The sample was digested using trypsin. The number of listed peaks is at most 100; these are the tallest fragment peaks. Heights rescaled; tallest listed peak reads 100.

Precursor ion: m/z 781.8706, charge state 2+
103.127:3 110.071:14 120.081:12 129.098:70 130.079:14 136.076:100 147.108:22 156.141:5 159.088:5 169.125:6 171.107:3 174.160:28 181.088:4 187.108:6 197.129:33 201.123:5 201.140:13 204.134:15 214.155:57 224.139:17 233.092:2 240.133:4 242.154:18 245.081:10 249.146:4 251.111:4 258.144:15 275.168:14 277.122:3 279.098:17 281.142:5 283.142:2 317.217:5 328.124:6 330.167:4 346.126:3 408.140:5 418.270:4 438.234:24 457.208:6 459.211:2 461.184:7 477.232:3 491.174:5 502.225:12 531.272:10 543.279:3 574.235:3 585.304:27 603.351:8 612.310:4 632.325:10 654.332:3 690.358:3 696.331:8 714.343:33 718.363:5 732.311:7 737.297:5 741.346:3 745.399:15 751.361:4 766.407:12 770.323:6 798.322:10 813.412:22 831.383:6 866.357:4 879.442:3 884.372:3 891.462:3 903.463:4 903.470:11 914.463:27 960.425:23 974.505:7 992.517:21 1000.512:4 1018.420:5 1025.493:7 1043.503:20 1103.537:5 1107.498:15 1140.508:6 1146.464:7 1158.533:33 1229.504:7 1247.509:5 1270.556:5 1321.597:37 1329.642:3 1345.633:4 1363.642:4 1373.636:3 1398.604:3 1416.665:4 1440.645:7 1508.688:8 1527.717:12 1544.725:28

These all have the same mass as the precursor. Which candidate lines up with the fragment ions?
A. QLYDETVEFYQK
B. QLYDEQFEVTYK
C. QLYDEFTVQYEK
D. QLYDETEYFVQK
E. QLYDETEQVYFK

Candidate A. Per candidate, the matched b and y ions number 9 for A, 5 for B, 5 for C, 7 for D and 6 for E.

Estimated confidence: confident
Peak annotations:
ion	m/z
imm. F	120.081
imm. Y	136.076
internal TV	201.123
a2	214.155
b2-H2O	224.139
y2-NH3	258.144
y2	275.168
internal YD	279.098
internal ETV	330.167
internal DET	346.126
internal YDE	408.140
y3	438.234
internal ETVE	459.211
internal TVEF	477.232
b4-H2O	502.225
y4	585.304
y5-H2O	696.331
y5	714.343
b6-H2O	732.311
y6	813.412
b7-H2O	831.383
y7	914.463
b8-H2O	960.425
y8-H2O	1025.493
y8	1043.503
b9-H2O	1107.498
y9	1158.533
b10-H2O	1270.556
y10	1321.597
y11-H2O	1416.665